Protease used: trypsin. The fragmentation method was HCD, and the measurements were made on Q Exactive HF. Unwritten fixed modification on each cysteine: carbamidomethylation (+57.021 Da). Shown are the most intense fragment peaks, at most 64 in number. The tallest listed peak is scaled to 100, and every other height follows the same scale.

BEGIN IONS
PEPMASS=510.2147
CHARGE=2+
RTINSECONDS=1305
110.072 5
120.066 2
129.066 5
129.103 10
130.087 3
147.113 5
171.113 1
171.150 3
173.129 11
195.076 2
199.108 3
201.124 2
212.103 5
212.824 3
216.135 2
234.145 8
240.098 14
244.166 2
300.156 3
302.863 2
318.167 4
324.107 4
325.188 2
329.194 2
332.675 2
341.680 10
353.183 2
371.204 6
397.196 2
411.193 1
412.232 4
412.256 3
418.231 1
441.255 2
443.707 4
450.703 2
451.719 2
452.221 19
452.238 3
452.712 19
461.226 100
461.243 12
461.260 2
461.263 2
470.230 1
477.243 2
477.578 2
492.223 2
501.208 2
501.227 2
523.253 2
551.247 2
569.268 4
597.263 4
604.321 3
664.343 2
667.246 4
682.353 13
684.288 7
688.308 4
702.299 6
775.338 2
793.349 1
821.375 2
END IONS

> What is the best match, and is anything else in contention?
- [Gln->pyro-Glu]-QQLS[Phospho]EHSK - 0.99

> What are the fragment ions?
461.226 is p-H3PO4++; 240.098 is b2; 682.353 is y6-H3PO4; 129.103 is y1-H2O; 341.680 is y6-H3PO4++; 234.145 is y2; 371.204 is y3; 147.113 is y1; 110.072 is immonium H; 212.103 is a2; 688.308 is b6-H3PO4; 569.268 is y5-H3PO4; 667.246 is y5; 130.087 is y1-NH3; 775.338 is b7-H3PO4; 216.135 is y2-H2O; 501.208 is p-H2O++; 551.247 is b5-H3PO4; 353.183 is b3; 325.188 is a3

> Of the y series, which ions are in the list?
y1, y2, y3 and y5.

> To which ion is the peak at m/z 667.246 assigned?
m/z 667.246 represents y5, namely the last 5 residues (SEHSK), charge 1+.

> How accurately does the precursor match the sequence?
m/z (calc) = 510.2133; error = +2.7 ppm.